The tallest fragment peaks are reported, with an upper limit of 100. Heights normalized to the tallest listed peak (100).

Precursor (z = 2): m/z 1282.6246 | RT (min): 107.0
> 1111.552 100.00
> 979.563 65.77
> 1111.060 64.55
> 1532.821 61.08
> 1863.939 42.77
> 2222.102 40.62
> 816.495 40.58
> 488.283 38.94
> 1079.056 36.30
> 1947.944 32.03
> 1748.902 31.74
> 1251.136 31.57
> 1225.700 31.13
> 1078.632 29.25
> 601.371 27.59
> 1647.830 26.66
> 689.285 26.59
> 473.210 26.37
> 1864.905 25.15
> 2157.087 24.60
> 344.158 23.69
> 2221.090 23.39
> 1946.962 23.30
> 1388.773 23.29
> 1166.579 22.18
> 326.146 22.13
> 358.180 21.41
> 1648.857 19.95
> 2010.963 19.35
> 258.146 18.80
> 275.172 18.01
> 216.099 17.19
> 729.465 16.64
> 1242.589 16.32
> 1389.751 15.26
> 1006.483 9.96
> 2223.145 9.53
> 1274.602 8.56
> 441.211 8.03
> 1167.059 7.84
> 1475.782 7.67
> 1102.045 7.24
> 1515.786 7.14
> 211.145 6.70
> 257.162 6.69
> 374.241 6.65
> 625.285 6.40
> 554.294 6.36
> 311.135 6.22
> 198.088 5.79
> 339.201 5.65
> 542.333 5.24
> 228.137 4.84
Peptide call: NTQPIM[+15.9949]N[+0.9840]TN[+0.9840]GSYFVYSKLNVQK (prob. 0.99)
Modifications: oxidation on M6, deamidation on N7 and deamidation on N9; Calculated monoisotopic mass: 2563.2265 Da; Mass error: +3.2 ppm; Share of listed intensity explained: 84%; Bond coverage: 19 of 21; Residues whose order the peaks leave open: N1-T2, Q21-K22
Peaks accounted for: {"b2-H2O": 198.09, "internal PI": 211.15, "b2": 216.10, "internal LN": 228.14, "y2-H2O": 257.16, "y2-NH3": 258.15, "y2": 275.17, "b3-H2O": 326.15, "internal QPI": 339.20, "b3": 344.16, "internal PIM[+15.9949]": 358.18, "y3": 374.24, "b4": 441.21, "internal PIM[+15.9949]N[+0.9840]": 473.21, "y4": 488.28, "b5": 554.29, "y5": 601.37, "internal PIM[+15.9949]N[+0.9840]TN[+0.9840]": 689.29, "y6": 729.47, "y7": 816.50, "y8": 979.56, "y9": 1078.63, "y19-CH4SO^2": 1079.06, "y19-H2O^2": 1102.05, "y19^2": 1111.06, "y19^2 13C": 1111.55, "y20-NH3^2": 1166.58, "y10": 1225.70, "y11": 1388.77, "y12": 1475.78, "y13-NH3": 1515.79, "y13": 1532.82, "y14": 1647.83, "y15": 1748.90, "y16": 1863.94, "y17-CH4SO": 1946.96, "y17": 2010.96, "y19-CH4SO": 2157.09, "y19": 2221.09, "y19 13C": 2222.10}

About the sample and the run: Sample species: Arabidopsis thaliana. The sample: material: purified mitochondria from flowers; dose: 100 mM KCl. Proteolysis: trypsin. Acquisition instrument: Q Exactive.